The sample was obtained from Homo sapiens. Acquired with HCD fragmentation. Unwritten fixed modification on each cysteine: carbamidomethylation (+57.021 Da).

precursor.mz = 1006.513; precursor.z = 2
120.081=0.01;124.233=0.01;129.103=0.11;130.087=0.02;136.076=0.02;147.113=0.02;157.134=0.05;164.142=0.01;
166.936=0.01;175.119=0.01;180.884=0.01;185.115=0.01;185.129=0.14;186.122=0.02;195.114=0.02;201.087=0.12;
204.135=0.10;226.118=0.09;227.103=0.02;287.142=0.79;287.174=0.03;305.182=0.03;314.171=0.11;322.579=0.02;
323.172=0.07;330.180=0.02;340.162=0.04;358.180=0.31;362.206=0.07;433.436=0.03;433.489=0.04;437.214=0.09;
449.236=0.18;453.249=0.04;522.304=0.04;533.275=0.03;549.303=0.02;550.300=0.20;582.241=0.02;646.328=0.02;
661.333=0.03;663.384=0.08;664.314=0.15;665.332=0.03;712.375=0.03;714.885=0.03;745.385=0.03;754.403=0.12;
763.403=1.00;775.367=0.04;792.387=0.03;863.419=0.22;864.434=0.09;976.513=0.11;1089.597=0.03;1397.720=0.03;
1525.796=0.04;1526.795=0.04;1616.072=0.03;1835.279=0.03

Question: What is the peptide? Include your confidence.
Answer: [Acetyl]-MLAEPPQNLIAQSQSGTGK
Assignment confidence: firm

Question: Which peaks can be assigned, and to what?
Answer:
ion	m/z
y15^2	763.403
b2	287.142
b3	358.180
y9	863.419
int(PPQNL)	550.300
y5	449.236
int(LA)	185.129
y15-18^2	754.403
int(AE)	201.087
int(LAE)	314.171
y1-18	129.103
y10	976.513
y2	204.135
int(PQ)	226.118
int(PPQN)	437.214
int(PPQNLI)	663.384
int(PPQ)	323.172
y4	362.206
int(LA-28)	157.134
int(PQN)	340.162
y15 iso1	1526.795
y8-17	775.367
y15	1525.796
int(PQNL)	453.249
y3-18	287.174
y3	305.182
y14^2	714.885
y11	1089.597
y8	792.387
y1	147.113
a3	330.180
int(EP)	227.103
int(PP)	195.114
y1-17	130.087
y2-18	186.122

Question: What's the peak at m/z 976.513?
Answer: The peak at m/z 976.513 is the ion y10, which here means the last 10 residues (IAQSQSGTGK), charge 1+.

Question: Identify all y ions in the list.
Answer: y1, y2, y3, y4, y5, y8, y9, y10, y11, y14 and y15.